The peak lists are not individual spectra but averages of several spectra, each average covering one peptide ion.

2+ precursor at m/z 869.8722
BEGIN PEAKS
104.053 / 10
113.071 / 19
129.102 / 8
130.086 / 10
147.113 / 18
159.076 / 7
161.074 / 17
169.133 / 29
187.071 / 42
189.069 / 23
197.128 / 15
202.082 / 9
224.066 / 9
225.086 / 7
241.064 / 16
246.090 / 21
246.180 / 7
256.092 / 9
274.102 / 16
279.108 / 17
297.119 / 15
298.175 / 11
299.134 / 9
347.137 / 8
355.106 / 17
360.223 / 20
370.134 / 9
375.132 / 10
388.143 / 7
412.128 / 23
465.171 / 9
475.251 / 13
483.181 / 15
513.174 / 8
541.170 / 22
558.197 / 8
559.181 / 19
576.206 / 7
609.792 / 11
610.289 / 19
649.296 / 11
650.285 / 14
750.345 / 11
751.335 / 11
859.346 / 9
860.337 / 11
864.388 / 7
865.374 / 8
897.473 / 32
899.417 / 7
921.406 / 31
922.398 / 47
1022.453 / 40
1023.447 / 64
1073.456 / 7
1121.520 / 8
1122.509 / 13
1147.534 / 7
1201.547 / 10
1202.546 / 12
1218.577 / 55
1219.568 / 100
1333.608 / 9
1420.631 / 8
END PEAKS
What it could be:
#1 GMGESNPVTGNTC(ox)DNVK | confident
PTMs: oxidation on C13
Molecular formula: C67H111N21O29S2
Matched intensity: 18%
Backbone bonds with an ion: 8 of 16
Source protein: Outer membrane protein A (ompA, P0A910)
Residues: 299-315
Order not fixed by the main ion series: G1-M2, S5-N6, P7-C13
Peak identities: 189.069 b2, 246.090 b3, 360.223 y3, 559.181 b6-NH3, 147.113 y1, 161.074 a2, 475.251 y4, 375.132 b4, 130.086 y1-NH3, 104.053 M immonium, 558.197 b6-H2O, 129.102 y1-H2O, 347.137 a4, 576.206 b6, 246.180 y2

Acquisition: The sample originates from Escherichia coli. MS2 fragmentation method: HCD.